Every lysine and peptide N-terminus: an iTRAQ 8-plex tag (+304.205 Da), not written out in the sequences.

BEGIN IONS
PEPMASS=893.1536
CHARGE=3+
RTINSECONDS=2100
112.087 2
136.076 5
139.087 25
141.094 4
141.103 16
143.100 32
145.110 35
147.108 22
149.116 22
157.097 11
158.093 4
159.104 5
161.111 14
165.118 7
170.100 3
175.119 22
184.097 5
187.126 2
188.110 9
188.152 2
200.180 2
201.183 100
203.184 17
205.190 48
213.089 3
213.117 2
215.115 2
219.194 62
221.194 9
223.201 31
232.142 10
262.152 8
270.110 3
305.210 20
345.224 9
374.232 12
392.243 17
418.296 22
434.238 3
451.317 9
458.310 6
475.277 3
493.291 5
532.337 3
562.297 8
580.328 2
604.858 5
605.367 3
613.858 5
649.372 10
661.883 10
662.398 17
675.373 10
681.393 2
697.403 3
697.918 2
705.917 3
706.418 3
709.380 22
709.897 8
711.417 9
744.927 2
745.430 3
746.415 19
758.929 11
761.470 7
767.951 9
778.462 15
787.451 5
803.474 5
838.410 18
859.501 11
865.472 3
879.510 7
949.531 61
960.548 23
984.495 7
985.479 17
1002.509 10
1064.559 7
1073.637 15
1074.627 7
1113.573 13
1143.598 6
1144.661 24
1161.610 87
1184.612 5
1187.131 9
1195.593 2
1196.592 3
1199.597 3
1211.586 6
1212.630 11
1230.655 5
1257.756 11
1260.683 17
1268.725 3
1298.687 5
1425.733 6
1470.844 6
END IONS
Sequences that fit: {"STSEEFKVPDGMVGFIIGR": 0.99}
Mass error: -0.6 ppm
Matched intensity: 29%
Cleavages seen: 17 of 18
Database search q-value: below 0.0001
Order not shown by the fragments: G11-M12
Peak annotations: 112.087: immonium R-NH3, 158.093: y1-NH3, 175.119: y1, 215.115: y2-NH3, 232.142: y2, 270.110: int(PDG), 345.224: y3, 392.243: b1, 458.310: y4, 475.277: y9++, 493.291: b2, 580.328: b3, 605.367: y5, 662.398: y6, 709.380: b4, 758.929: b8++, 761.470: y7, 838.410: b5, 949.531: y9, 985.479: b6, 1064.559: y10, 1143.598: y18++, 1161.610: y11, 1260.683: y12
Looks chimeric with: INKEDNVLAITLALQTASR, 3+, precursor 893.53. Ions: 262.152: y2, 434.238: y4, 532.337: b2, 562.297: y5, 746.415: y7, 859.501: y8, 960.548: y9, 1073.637: y10, 1257.756: y12

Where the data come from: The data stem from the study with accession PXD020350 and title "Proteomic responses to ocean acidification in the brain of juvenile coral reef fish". The biological material was derived from Acanthochromis polyacanthus. The sample: material: whole brain; time: juvenile, 5 weeks old; extract: protein, tryptic peptides, SCX fractionated; mixed channels: control and elevated CO2 (short-term, long-term, inter-generational) for sensitive and tolerant parental phenotypes. The proteins were cleaved with trypsin. Instrument: Q Exactive HF.